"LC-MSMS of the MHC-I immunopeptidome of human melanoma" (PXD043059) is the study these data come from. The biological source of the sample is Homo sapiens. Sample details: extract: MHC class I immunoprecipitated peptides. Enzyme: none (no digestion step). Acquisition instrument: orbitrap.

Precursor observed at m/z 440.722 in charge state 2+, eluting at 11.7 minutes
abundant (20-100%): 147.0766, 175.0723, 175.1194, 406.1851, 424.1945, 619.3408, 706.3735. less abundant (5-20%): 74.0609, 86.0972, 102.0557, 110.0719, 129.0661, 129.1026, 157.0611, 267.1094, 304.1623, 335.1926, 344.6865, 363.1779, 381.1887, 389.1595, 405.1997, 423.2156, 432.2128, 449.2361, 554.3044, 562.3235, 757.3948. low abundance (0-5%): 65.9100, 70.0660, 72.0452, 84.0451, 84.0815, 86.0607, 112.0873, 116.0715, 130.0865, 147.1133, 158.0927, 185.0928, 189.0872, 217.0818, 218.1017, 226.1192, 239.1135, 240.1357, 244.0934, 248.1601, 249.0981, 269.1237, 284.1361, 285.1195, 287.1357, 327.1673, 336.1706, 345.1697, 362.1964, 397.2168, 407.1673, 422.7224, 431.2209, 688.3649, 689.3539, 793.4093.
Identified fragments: 147.1133: y1, 248.1601: y2, 335.1926: y3, 449.2361: y4, 562.3235: y5, 619.3408: y6, 706.3735: y7, 793.4093: y8, 175.0723: b2, 432.2128: b5, 129.1026: y1-H2O, 130.0865: y1-NH3, 431.2209: y4-H2O, 688.3649: y7-H2O, 689.3539: y7-NH3, 344.6865: y7-H2O++, 157.0611: b2-H2O, 244.0934: b3-H2O, 147.0766: a2, 74.0609: imm(T), 84.0815: imm(K-NH3), 86.0972: imm(L/I)
Top hit: SSSGINSTK
Match confidence: confident
Bond coverage: 8 of 8
Source protein: General transcription factor 3C polypeptide 3 (GTF3C3, Q9Y5Q9)
Protein positions: 55-63